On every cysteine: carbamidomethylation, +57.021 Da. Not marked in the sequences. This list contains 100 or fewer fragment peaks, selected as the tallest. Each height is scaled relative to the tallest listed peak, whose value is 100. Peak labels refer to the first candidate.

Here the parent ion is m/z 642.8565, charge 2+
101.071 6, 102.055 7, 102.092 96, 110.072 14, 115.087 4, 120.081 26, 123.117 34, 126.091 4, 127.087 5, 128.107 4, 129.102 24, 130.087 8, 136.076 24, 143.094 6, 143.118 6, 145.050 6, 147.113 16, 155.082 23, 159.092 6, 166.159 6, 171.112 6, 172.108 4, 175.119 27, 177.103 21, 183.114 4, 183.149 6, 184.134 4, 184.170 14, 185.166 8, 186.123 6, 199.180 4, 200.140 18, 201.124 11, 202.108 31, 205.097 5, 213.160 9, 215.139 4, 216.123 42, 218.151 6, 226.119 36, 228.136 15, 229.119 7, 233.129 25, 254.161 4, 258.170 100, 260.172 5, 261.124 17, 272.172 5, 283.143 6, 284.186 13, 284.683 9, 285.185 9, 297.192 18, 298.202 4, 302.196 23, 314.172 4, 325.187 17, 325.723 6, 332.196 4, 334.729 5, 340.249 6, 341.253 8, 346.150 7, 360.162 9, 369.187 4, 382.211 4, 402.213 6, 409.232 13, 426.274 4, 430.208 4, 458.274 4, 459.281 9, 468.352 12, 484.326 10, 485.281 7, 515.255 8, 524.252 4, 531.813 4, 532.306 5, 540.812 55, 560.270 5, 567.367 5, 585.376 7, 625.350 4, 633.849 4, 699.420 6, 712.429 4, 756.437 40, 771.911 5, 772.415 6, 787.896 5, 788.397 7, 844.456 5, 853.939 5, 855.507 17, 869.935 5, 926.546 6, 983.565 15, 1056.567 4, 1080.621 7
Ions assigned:
120.081,imm F
175.119,y(1)
177.103,a(2)
205.097,b(2)
226.119,internal-PGA
228.136,internal-GAV
325.187,internal-PGAV
382.211,internal-PGAVG
402.213,a(5)
430.208,b(5)
484.326,y(4)
531.813,y(11)-H2O^2
532.306,y(11)-NH3^2
540.812,y(11)^2
567.367,y(5)-H2O
585.376,y(5)
633.849,prec-H2O^2
699.420,y(6)
756.437,y(7)
855.507,y(8)
926.546,y(9)
983.565,y(10)
1080.621,y(11)
Possible identities:
- GFPGAVGNTPLVR (confidence 0.99)
PTMs: none
Formula: C58H93N17O16
Protein: Cysteine synthase 1 (Esi_0008_0180, D7G728)

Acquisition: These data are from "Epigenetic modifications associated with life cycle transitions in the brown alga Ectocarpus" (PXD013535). This sample is of Ectocarpus siliculosus origin. The digestion used trypsin. The instrument was Q Exactive HF-X, and the fragmentation method was HCD.